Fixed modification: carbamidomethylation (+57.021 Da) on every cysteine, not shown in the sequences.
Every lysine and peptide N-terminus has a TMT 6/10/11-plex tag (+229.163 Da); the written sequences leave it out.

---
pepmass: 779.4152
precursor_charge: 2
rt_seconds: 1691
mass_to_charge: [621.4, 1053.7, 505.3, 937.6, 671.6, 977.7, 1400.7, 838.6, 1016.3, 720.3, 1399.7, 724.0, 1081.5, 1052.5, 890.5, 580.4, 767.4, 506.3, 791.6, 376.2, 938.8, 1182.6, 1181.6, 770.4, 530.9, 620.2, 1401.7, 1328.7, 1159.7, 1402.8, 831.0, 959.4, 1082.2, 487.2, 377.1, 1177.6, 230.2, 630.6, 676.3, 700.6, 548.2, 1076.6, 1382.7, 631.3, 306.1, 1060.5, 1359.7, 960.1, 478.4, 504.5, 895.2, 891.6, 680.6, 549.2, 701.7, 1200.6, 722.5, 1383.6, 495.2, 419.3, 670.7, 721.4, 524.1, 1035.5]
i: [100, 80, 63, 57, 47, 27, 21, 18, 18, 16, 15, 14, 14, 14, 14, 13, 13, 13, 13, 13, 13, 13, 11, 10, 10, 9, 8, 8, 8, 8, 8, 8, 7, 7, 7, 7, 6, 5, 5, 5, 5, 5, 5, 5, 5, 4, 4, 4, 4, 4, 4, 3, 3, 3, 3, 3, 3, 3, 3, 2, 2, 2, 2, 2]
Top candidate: FEDVAFDEK (confidence 0.99)
Modified residues: only the fixed ones | Mass error: +1.9 ppm | Matched intensity: 55% | Protein: Protein disulfide-isomerase (P4HB, P07237) | Residues: 377-385 | Taxon: Homo sapiens | Termini: one end was not made by the enzyme | Order taken from the database: none
Peaks accounted for:
| m/z | ion |
|---|---|
| 376.2 | y1 |
| 505.3 | y2 |
| 620.2 | y3 |
| 767.4 | y4 |
| 838.6 | y5 |
| 937.6 | y6 |
| 1052.5 | y7 |
| 1181.6 | y8 |
| 621.4 | b3 |
| 720.3 | b4 |
| 791.6 | b5 |
| 1053.7 | b7 |
| 1182.6 | b8 |
| 487.2 | y2-18 |
| 478.4 | a2 |
| 770.4 | p-18(2+) |
| 721.4 | b4 isotope |
| 938.8 | y6 isotope |

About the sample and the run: Sample source (organism): Homo sapiens. Sample conditions: material: cell line lysate. Digestion: trypsin. Fragmentation: CID; instrument: Orbitrap Fusion. Fragment masses are of low resolution, good to about 0.5 m/z.